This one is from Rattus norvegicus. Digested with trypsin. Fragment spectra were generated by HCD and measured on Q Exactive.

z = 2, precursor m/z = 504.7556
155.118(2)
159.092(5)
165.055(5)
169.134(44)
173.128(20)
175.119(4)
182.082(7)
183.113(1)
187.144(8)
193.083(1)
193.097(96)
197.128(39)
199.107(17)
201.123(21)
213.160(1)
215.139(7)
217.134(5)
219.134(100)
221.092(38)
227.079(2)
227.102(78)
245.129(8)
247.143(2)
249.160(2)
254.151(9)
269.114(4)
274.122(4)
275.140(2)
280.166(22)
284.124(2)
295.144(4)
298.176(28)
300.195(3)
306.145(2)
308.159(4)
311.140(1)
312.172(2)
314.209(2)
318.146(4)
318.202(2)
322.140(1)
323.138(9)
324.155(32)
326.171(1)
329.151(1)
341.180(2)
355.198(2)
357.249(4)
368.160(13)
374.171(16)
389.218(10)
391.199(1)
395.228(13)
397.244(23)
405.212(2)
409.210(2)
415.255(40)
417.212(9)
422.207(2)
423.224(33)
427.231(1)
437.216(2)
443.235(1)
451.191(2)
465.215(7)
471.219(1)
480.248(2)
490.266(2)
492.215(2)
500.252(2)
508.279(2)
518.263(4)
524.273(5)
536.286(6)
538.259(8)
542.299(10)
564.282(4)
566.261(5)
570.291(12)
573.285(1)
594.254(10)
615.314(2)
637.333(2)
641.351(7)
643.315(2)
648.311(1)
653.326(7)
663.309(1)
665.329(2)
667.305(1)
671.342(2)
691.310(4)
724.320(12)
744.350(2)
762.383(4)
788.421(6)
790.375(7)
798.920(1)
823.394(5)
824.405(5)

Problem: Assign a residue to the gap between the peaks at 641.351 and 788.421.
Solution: Spacing 147.070 -> phenylalanine (F), residue mass 147.068.

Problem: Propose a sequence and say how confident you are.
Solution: GYFPEPVTV (high)

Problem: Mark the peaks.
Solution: y2 at 219.13 | y3 at 318.20 | y4 at 415.26 | y6 at 641.35 | y7 at 788.42 | b2 at 221.09 | b3 at 368.16 | b4 at 465.22 | b5 at 594.25 | b6 at 691.31 | b7 at 790.38 | y2-H2O at 201.12 | y3-H2O at 300.20 | y4-H2O at 397.24 | a2 at 193.10 | a4 at 437.22 | a5 at 566.26 | a6 at 663.31 | a7 at 762.38 | int PVT-H2O at 280.17 | int PVT at 298.18 | int PEP-H2O at 306.15 | int EPV-H2O at 308.16 | int PEP at 324.16 | int EPV at 326.17 | int FPE at 374.17 | int PEPV at 423.22 | int PEPVT at 524.27

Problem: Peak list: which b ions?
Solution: b2, b3, b4, b5, b6 and b7.

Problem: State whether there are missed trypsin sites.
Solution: Missed sites: 0.

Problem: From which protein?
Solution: Ig gamma-2A chain C region (Igg-2a, P20760), residues 31 to 39 (other genes whose proteins hold it: 8).